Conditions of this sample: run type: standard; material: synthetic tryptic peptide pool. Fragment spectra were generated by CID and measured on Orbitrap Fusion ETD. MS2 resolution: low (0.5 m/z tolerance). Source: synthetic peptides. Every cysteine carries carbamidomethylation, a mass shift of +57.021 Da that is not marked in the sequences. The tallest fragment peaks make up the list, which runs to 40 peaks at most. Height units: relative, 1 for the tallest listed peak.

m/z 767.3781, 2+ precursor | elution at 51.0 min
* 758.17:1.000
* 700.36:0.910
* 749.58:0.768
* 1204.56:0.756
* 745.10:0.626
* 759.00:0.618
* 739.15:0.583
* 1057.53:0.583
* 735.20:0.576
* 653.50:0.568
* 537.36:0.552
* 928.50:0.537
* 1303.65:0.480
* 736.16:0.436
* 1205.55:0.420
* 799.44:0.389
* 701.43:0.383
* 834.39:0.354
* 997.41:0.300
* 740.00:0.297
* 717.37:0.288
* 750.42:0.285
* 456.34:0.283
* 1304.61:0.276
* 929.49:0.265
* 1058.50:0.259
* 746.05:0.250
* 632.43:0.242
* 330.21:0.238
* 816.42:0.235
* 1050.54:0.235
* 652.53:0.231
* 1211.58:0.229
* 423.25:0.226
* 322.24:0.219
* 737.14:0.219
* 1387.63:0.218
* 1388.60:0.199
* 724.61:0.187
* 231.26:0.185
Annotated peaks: y3 +YLK 423.25; y4 +N 537.36; y5 +Y 700.36; y6 +V 799.44; y7 +E 928.50; y8 +E 1057.53; y9 +F 1204.56; y10 +V 1303.65; y10++ 652.53; b2 +TE 231.26; b3 +V 330.21; b6 +FEE 735.20; b7 +V 834.39; b8 +Y 997.41; b11 +NYL 1387.63; b7-H2O 816.42; parent-H2O++ 758.17; y5 isotope 701.43; y7 isotope 929.49; y8 isotope 1058.50; y9 isotope 1205.55; y10 isotope 1304.61; b11 isotope 1388.60
Ranked matches:
#1 TEVFEEVYNYLK: 99%
Modified residues: none
Theoretical neutral mass: 1532.7399 Da
Intensity explained: 60%
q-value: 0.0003
Observed mass: 1532.742 Da
Peptide ends: one end was not made by the enzyme
Order not fixed by the main ion series: T1-E2, Y10-L11